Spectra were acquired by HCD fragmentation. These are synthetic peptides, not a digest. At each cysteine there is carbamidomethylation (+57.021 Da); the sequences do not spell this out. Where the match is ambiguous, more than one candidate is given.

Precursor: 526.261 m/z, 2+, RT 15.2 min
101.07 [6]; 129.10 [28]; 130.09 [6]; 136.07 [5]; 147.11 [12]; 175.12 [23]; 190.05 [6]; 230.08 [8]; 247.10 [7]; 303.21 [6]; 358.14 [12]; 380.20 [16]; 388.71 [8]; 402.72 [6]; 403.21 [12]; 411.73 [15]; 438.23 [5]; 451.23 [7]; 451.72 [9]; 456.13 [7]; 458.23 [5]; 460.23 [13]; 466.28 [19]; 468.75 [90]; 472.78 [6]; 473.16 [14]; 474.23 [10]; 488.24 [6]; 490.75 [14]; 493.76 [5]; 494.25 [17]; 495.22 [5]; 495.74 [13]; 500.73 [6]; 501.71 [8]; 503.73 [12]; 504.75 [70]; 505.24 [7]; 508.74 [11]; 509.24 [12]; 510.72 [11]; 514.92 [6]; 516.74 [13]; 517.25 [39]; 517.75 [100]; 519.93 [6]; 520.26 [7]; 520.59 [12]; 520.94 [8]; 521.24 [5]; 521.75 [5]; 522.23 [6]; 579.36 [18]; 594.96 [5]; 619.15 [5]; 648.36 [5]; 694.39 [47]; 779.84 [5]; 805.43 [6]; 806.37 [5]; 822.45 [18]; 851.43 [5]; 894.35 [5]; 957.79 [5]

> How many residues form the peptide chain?
Its length is 8 residues.

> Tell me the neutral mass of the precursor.
In daltons, 1050.507, from (m/z − 1.00728) × 2.

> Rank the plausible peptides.
DNQDIYKR 99%

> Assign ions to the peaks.
prec-NH3++ = 517.75 | y7++ = 468.75 | y5 = 694.39 | prec-H2O++ = 517.25 | y1 = 175.12 | y3 = 466.28 | y4 = 579.36 | y6 = 822.45 | y6++ = 411.73 | b4 = 473.16 | y7-NH3++ = 460.23 | b3 = 358.14 | y6-NH3++ = 403.21 | b2 = 230.08 | b4-NH3 = 456.13 | y2 = 303.21 | y6-H2O++ = 402.72 | imm. Q = 101.07 | imm. Y = 136.07

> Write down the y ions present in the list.
y1, y2, y3, y4, y5, y6 and y7.

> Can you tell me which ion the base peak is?
m/z: 517.75 | Ion: prec-NH3++ | Description: the whole peptide after loss of ammonia

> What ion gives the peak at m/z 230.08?
The peak at m/z 230.08 is the ion b2, which here means the first 2 residues (DN), charge 1+.

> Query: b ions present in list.
b2, b3 and b4.